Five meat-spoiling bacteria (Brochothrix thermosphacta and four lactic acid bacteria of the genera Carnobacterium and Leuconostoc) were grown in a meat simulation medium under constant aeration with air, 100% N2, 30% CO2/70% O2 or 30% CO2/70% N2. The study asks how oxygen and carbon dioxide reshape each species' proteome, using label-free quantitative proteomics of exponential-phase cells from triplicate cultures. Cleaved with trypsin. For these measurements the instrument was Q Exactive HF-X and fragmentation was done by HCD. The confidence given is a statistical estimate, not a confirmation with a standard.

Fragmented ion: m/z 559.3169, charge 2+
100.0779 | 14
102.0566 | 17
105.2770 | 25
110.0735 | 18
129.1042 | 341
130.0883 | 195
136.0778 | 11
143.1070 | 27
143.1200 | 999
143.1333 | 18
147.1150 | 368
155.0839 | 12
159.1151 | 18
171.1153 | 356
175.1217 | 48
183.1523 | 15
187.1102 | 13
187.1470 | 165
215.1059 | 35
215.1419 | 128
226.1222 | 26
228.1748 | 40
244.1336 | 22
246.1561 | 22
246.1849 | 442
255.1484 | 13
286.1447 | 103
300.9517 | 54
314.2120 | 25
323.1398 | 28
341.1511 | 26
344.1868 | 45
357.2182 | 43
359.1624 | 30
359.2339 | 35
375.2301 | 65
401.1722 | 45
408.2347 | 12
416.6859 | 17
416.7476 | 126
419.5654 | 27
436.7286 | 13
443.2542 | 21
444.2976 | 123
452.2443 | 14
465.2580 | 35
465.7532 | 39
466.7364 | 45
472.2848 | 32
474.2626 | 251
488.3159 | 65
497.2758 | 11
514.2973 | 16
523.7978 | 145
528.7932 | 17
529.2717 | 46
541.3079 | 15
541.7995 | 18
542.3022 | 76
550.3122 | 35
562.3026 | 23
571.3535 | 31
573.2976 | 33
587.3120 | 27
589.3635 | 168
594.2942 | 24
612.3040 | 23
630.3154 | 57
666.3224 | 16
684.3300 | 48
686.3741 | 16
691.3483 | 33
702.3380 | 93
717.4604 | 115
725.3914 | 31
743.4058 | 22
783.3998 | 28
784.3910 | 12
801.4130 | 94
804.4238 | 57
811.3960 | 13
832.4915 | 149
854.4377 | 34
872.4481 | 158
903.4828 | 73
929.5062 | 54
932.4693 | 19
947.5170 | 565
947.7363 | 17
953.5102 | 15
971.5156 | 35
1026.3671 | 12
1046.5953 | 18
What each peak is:
a2 143.1200
y8 947.5170
y2 246.1849
y1 147.1150
b2 171.1153
y1-18 129.1042
y8^2+ 474.2626
y1-17 130.0883
y5 589.3635
int(TL-28) 187.1470
b8 872.4481
y7 832.4915
y9^2+ 523.7978
int(TL) 215.1419
y7^2+ 416.7476
y6 717.4604
b3 286.1447
y4 488.3159
y3 375.2301
b6 630.3154
y8-18 929.5062
b5 529.2717
b4 401.1722
int(TLE) 344.1868
y3-18 357.2182
y2-18 228.1748
y8-17^2+ 465.7532
b9 971.5156
y6^2+ 359.2339
int(VD) 215.1059
y8-18^2+ 465.2580
precursor-18^2+ 550.3122
b8-18 854.4377
int(KTLE) 472.2848
y5-18 571.3535
b7-18 725.3914
int(DDK) 359.1624
b6-18 612.3040
b7 743.4058
int(DK) 244.1336
int(TLEV) 443.2542
y9 1046.5953
imm. E 102.0566
b9-18 953.5102
int(VD-28) 187.1102
b8^2+ 436.7286
y7-17^2+ 408.2347
Assignment: AVDDKTLEVK (near certain)
Mods: none; Chemical formula: C48H84N12O18; Precursor mass error: +14.8 ppm; Share of listed intensity explained: 80%; Bond coverage: 9 of 9; Organism: Brochothrix thermosphacta; Precursor neutral mass: 1116.619 Da